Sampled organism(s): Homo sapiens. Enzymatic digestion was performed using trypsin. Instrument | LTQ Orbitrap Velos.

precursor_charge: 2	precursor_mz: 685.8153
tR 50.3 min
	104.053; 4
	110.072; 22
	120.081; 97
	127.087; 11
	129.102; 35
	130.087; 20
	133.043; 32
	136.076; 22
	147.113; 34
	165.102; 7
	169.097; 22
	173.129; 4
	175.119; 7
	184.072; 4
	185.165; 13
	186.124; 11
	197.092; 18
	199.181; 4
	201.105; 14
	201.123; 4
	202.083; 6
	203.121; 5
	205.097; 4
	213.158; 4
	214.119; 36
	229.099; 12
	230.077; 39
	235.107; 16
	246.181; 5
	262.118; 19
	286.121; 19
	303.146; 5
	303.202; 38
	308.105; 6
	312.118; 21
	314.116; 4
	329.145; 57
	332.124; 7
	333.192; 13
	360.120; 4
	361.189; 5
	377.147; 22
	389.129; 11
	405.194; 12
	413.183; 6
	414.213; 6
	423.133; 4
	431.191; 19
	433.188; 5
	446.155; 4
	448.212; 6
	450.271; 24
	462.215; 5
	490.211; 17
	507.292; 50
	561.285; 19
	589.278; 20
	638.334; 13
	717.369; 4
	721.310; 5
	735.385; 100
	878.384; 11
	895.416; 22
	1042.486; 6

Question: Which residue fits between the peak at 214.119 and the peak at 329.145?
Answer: The gap equals 115.026 and corresponds to aspartate (D), which has a residue mass of 115.027.

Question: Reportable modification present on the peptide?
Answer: Modified: yes (carbamidomethylation on C5).

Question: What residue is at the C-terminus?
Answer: Lysine, i.e. K.

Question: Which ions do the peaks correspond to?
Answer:
* 104.053 = immonium M
* 120.081 = immonium F
* 129.102 = y1-H2O
* 130.087 = y1-NH3
* 133.043 = immonium C(cam)
* 147.113 = y1
* 186.124 = a2
* 197.092 = b2-NH3
* 201.105 = internal PM-CO
* 202.083 = internal ND-CO
* 205.097 = internal GF
* 214.119 = b2
* 229.099 = internal PM
* 230.077 = internal ND
* 246.181 = y2
* 262.118 = internal GFG
* 286.121 = internal PMG
* 303.202 = y3
* 308.105 = internal FC(+57.02)
* 312.118 = b3-NH3
* 329.145 = b3
* 361.189 = internal GFGV
* 377.147 = internal NDF
* 389.129 = internal C(+57.02)PM
* 423.133 = internal DFC(+57.02)
* 433.188 = internal PMGF
* 446.155 = internal C(+57.02)PMG
* 448.212 = y8(2+)
* 450.271 = y4
* 490.211 = internal PMGFG
* 507.292 = y5
* 589.278 = internal PMGFGV
* 638.334 = y6
* 735.385 = y7
* 878.384 = y8-NH3
* 895.416 = y8
* 1042.486 = y9

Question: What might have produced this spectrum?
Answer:
1. VNDFC(+57.02)PMGFGVK | 99%

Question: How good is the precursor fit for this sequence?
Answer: m/z (calc) = 685.8152; error = +0.1 ppm.

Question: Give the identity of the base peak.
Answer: The m/z 735.385 peak is y7, meaning the last 7 residues (PMGFGVK), charge 1+.

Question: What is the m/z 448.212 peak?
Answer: You are looking at y8(2+) at m/z 448.212, which corresponds to the last 8 residues (CPMGFGVK), charge 2+.

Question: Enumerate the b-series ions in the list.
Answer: b2 and b3.